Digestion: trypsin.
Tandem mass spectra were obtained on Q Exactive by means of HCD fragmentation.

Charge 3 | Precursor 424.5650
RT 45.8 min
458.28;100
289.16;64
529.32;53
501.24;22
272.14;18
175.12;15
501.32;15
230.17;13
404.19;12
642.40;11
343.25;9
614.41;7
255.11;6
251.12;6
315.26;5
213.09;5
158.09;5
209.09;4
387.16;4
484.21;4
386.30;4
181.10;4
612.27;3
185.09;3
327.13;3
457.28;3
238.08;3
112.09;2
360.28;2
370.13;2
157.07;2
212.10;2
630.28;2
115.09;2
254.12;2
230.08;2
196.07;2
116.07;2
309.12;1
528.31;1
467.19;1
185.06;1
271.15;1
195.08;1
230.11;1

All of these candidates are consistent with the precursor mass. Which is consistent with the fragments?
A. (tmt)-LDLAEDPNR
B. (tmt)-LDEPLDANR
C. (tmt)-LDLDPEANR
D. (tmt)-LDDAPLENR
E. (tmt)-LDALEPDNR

The answer is E, (tmt)-LDALEPDNR. Matched b and y fragment ions: 8 for A, 4 for B, 4 for C, 4 for D and 10 for E.

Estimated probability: 99%
Marked peaks:
112.09	imm R-NH3
158.09	y1-NH3
175.12	y1
185.09	PD-CO internal
213.09	PD internal
230.08	DN internal
230.17	whole tag
251.12	y4(2+)
271.15	y2-H2O
272.14	y2-NH3
289.16	y2
315.26	a1
327.13	PDN internal
343.25	b1
387.16	y3-NH3
404.19	y3
458.28	b2
484.21	y4-NH3
501.24	y4
501.32	a3
529.32	b3
612.27	y5-H2O
614.41	a4
630.28	y5
642.40	b4